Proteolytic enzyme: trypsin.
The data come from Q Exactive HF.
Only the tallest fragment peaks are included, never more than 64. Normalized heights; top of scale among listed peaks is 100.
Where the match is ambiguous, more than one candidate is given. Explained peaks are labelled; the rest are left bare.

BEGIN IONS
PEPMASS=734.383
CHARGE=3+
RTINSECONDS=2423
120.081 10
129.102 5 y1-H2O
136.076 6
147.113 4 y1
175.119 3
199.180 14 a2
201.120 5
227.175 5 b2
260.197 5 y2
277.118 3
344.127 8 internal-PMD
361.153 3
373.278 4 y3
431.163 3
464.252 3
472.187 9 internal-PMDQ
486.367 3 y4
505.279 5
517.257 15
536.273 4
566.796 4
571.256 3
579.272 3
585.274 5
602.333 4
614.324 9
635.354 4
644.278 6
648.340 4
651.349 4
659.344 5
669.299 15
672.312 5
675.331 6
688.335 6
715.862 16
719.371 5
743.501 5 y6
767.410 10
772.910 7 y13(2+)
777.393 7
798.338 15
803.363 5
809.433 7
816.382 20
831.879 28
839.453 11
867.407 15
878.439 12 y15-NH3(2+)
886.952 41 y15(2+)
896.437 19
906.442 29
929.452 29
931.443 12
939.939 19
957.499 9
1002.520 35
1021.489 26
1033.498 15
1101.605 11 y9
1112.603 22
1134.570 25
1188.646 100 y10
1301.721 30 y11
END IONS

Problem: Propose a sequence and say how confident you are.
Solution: ILDSPMDQISNEDKEILLK (prob. 99%)